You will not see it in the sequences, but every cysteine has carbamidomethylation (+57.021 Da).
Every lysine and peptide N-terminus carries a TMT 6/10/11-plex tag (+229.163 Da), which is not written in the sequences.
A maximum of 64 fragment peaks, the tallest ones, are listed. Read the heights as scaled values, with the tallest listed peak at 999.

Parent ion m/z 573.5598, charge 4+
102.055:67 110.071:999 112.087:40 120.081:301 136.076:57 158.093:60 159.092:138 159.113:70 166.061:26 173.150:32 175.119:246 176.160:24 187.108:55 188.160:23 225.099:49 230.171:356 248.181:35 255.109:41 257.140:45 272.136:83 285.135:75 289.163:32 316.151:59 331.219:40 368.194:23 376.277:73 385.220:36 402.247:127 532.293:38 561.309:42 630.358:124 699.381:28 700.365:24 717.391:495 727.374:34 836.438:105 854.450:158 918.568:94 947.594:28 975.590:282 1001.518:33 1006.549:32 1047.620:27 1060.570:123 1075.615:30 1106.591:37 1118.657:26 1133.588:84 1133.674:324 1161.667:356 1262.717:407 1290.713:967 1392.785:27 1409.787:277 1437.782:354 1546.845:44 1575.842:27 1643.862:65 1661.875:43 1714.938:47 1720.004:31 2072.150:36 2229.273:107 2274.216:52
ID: TTEKGWEFHSVELNR
ID confidence: 99%
Mass error: -0.5 ppm
Explained intensity: 86%
Bonds covered: 12 of 14
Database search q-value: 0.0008
Measured neutral mass: 2290.210 Da
Residues whose order the peaks leave open: T2-E3, V11-E12
Ion assignments: 175.119 y1, 289.163 y2, 402.247 y3, 630.358 y5, 717.391 y6, 854.450 y7, 1001.518 y8, 331.219 b1, 561.309 b3, 918.568 b4, 975.590 b5, 1161.667 b6, 1290.713 b7, 1437.782 b8, 1661.875 b10, 158.093 y1-NH3, 272.136 y2-NH3, 385.220 y3-NH3, 257.140 y4-H2O^2, 699.381 y6-H2O, 700.365 y6-NH3, 836.438 y7-H2O, 1643.862 b10-H2O, 947.594 a5, 1133.674 a6, 1262.717 a7, 1409.787 a8, 159.113 SV-CO internal, 187.108 SV internal, 225.099 HS internal, 285.135 FH internal, 316.151 SVE internal, 102.055 imm E, 110.071 imm H, 112.087 imm R-NH3, 120.081 imm F, 159.092 imm W, 230.171 intact tag

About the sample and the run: Source organism: Homo sapiens. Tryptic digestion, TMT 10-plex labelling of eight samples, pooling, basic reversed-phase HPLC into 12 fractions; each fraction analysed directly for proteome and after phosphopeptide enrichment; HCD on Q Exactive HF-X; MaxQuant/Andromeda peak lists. The sample: strain: iPSC line with NKX2-1 GFP and SFTPC tdTomato reporters; material: iPSC-derived alveolar epithelial type 2 cells; genotype: doxycycline-inducible KRAS G12D in AAVS1; extract: whole proteome; tmt mix: doxycycline vs vehicle. The protease here was trypsin. Instrument | Q Exactive HF-X. Fragment peaks have been charge-reduced to 1+ wherever their charge could be determined.